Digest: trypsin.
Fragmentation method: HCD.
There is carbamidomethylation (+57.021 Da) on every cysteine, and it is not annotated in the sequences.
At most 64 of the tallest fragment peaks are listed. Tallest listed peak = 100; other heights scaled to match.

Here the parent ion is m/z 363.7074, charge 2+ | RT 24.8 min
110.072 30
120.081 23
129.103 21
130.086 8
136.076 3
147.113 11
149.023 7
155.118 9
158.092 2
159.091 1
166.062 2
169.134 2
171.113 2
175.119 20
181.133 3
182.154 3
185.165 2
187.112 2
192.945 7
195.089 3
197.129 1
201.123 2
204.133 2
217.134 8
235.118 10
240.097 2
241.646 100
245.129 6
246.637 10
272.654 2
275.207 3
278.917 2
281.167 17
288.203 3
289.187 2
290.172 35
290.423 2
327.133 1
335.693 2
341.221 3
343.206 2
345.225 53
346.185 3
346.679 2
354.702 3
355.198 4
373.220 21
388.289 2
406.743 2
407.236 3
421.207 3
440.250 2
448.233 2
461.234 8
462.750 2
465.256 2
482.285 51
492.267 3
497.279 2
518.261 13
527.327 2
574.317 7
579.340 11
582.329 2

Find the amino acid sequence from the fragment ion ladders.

The 2+ precursor ion, m/z 363.7074, has neutral mass 725.400 Da.

y series from the C-terminal end, starting value H2O + H+ (19.018):
y1 175.119: +156.101 = R
y2 288.203: +113.084 = L/I
y3 345.225: +57.022 = G
y4 482.285: +137.060 = H
y5 579.340: +97.055 = P
MH+ exceeds the last y ion by 147.07, corresponding to F

Result: FPHGIR, 725.397 Da (calculated). The ladders do not distinguish L from I.

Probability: 0.98
Fragment ions:
imm(H): 110.072
imm(F): 120.081
y1-NH3: 158.092
internal GI: 171.113
y1: 175.119
internal HG: 195.089
a2: 217.134
internal PH: 235.118
y4++: 241.646
b2: 245.129
y2: 288.203
y5++: 290.172
y3: 345.225
prec-H2O++: 354.702
y4-NH3: 465.256
y4: 482.285
y5: 579.340